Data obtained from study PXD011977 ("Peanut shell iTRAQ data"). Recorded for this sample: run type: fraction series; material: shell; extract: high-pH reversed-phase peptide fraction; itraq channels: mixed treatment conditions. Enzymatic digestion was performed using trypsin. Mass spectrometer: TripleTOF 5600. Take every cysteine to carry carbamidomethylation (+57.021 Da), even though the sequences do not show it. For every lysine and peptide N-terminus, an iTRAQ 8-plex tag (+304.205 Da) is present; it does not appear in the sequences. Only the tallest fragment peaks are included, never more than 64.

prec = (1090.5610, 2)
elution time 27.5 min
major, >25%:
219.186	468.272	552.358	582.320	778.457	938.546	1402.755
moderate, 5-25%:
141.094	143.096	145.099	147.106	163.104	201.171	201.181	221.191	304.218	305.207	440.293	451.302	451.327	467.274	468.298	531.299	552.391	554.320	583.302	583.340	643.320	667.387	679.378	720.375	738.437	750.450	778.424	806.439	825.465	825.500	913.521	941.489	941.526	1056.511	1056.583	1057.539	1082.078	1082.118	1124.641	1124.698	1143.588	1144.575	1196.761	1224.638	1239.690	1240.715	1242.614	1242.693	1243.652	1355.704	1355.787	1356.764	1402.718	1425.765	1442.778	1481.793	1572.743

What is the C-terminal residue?
Lysine (K)

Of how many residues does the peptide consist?
Its length is 14 residues.

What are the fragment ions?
[(552.358, "y2"), (667.387, "y3"), (738.437, "y4"), (825.465, "y5"), (938.546, "y6"), (1124.641, "y8"), (1239.690, "y9"), (1402.755, "y10"), (468.272, "b1"), (582.320, "b2"), (679.378, "b3"), (941.489, "b5"), (1056.511, "b6"), (1242.614, "b8"), (1355.704, "b9"), (1224.638, "b8-H2O"), (554.320, "a2"), (1082.078, "parent-NH3++")]

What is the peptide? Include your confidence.
1. YNPVYDSVISADTK - 0.99

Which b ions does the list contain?
b1, b2, b3, b5, b6, b8 and b9.

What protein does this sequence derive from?
peptidylprolyl isomerase (Ahy_A01g004005, A0A445EUW6), residues 197 to 210.